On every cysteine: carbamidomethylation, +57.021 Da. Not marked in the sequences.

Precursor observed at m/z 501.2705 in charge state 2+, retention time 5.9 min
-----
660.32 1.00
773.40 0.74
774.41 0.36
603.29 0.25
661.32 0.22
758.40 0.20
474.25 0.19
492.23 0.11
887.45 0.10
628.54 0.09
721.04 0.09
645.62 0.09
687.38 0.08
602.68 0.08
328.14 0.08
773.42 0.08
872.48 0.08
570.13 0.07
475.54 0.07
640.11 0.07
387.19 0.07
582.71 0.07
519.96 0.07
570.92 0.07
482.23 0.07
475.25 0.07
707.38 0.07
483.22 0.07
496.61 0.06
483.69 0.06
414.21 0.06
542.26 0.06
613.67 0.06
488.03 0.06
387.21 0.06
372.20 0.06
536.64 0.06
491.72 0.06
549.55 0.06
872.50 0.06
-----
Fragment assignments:
ion	m/z
y_3	474.25
y_4	603.29
y_5	660.32
y_6	773.40
y_6++	387.19
y_7	872.48
parent-H2O++	492.23
y_3 13C	475.25
y_5 13C	661.32
Best hit: EVLGEK(+114.04)GR
Conf.: 99%
Calculated mass: 1000.5302 Da | Precursor error: -3.7 ppm | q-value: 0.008 | Stretches of unproven order: K6-R8

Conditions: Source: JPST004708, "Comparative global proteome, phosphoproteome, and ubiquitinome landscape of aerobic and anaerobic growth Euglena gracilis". The biological material was derived from Euglena gracilis. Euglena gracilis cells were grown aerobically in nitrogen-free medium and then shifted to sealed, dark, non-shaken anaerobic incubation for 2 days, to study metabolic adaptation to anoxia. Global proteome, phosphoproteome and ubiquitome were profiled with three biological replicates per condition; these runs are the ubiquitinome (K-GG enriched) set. Sample details: strain: NIES-48; material: cells; treatment: aerobic; medium: nitrogen-free modified Cramer-Myers medium pH 3.5; extract: K-epsilon-GG ubiquitin remnant peptide enrichment; method: timsTOF HT, 60 min gradient, DDA. Digestion protease: trypsin. Low-resolution MS/MS; allow 0.5 m/z on fragment masses.